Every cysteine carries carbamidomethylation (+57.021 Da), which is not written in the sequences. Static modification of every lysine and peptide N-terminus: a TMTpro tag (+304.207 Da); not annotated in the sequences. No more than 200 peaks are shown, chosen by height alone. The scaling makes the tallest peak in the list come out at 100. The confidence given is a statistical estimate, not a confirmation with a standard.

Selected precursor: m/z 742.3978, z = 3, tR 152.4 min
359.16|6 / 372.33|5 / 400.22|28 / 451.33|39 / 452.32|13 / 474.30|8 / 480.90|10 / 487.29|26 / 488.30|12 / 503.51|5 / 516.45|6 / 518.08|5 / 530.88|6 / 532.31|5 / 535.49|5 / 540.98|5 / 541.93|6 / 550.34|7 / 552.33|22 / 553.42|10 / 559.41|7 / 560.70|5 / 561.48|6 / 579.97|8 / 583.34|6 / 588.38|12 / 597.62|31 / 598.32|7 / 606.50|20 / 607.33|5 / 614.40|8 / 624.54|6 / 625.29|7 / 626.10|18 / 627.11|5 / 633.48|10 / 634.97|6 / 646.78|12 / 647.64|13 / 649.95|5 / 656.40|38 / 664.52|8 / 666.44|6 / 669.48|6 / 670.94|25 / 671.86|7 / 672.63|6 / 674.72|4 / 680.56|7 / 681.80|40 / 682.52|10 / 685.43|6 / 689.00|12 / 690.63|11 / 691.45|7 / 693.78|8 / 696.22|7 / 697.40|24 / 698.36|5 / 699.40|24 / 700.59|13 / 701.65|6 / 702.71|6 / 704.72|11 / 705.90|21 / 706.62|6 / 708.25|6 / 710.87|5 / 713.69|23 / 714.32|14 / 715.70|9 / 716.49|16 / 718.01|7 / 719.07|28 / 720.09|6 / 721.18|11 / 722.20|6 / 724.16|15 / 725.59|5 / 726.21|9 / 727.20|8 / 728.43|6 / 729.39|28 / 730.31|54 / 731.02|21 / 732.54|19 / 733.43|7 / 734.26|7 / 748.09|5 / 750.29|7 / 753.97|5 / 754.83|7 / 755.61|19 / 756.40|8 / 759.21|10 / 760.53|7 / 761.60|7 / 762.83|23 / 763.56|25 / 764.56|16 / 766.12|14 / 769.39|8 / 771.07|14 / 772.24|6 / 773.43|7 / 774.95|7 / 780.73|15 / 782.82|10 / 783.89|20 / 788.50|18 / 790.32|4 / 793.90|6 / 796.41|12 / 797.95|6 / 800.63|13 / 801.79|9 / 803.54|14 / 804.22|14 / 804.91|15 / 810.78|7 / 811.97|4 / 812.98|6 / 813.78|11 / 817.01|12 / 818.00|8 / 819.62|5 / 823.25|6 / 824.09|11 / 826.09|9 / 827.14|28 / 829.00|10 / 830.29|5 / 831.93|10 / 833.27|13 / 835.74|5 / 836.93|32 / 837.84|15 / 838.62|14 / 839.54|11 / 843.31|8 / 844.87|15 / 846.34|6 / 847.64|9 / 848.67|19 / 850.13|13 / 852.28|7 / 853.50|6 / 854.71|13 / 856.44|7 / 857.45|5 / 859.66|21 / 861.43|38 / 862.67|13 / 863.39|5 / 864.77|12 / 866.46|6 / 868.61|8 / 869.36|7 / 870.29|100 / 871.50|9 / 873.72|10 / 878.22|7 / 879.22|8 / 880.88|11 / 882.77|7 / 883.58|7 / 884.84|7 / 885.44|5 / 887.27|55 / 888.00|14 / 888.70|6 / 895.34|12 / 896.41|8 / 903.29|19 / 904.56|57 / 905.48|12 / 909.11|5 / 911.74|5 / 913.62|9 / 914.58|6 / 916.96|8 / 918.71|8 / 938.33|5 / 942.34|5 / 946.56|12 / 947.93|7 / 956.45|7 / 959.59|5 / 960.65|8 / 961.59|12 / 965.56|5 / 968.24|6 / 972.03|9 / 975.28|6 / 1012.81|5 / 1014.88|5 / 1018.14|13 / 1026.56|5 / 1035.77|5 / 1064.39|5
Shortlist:
1) LMAQVLCELFQTSPQR [98%]
Modified residues: only the fixed ones; Chemical formula: C91[13C]7H162N24[15N]2O28S2; Error: +2.1 ppm; Intensity explained: 15%; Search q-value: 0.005; Observed mass: 2224.172 Da
Fragment ions: 870.29 b(12)^2 | 904.56 y(15)^2 | 681.80 b(9)^2 | 400.22 y(3) | 487.29 y(4) | 755.61 b(10)^2 | 716.49 y(6) | 803.54 y(13)^2 | 588.38 y(5) | 633.48 y(10)^2 | 913.62 b(13)^2 | 847.64 b(5) | 960.65 b(6) | 863.39 y(7)

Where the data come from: The sample originates from Homo sapiens. Enzymatic digestion was performed using trypsin. Which instrument and fragmentation? Orbitrap Fusion and CID. Low-resolution MS/MS; allow 0.5 m/z on fragment masses.